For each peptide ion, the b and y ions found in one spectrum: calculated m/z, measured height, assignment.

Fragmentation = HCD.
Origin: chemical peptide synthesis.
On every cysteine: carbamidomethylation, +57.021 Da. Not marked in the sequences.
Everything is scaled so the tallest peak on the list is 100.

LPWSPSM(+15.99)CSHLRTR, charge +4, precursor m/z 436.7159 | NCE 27
175.119=5 <y1>,
211.144=12 <b2>,
257.152=2 <y6(3+)>,
276.167=1 <y2>,
310.496=2 <y7(3+)>,
341.709=7 <y5(2+)>,
359.508=5 <y8(3+)>,
385.225=24 <y6(2+)>,
388.518=1 <y9(3+)>,
397.223=3 <b3>,
420.869=31 <y10(3+)>,
449.880=16 <y11(3+)>,
465.240=100 <y7(2+)>,
484.255=17 <b4>,
511.906=2 <y12(3+)>,
538.758=41 <y8(2+)>,
544.257=23 <y13(3+)>,
545.352=1 <y4>,
581.308=2 <b5>,
582.274=22 <y9(2+)>,
630.800=38 <y10(2+)>,
668.340=6 <b6>,
674.316=33 <y11(2+)>,
767.356=11 <y12(2+)>

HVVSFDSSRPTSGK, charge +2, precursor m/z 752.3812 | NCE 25
237.135=86 <b2>,
336.203=21 <b3>,
489.267=8 <y5>,
634.318=10 <y12(2+)>,
683.852=23 <y13(2+)>,
685.330=16 <b6>,
819.432=20 <y8>,
934.459=9 <y9>,
1015.496=9 <b9>,
1081.527=10 <y10>,
1168.559=38 <y11>,
1267.628=100 <y12>,
1366.696=11 <y13>

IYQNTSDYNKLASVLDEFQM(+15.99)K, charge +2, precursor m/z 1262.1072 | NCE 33
147.113=20 <y1>,
277.155=23 <b2>,
294.148=100 <y2>,
405.213=31 <b3>,
422.207=24 <y3>,
519.256=28 <b4>,
569.275=65 <y4>,
620.304=30 <b5>,
698.318=82 <y5>,
813.345=49 <y6>,
822.363=23 <b7>,
926.429=46 <y7>,
1002.983=19 <y17(2+)>,
1099.469=25 <b9>,
1112.529=53 <y9>,
1115.537=22 <b19(2+)>,
1183.566=45 <y10>,
1296.650=49 <y11>,
1340.648=45 <b11>,
1411.685=44 <b12>,
1538.788=31 <y13>,
1701.852=20 <y14>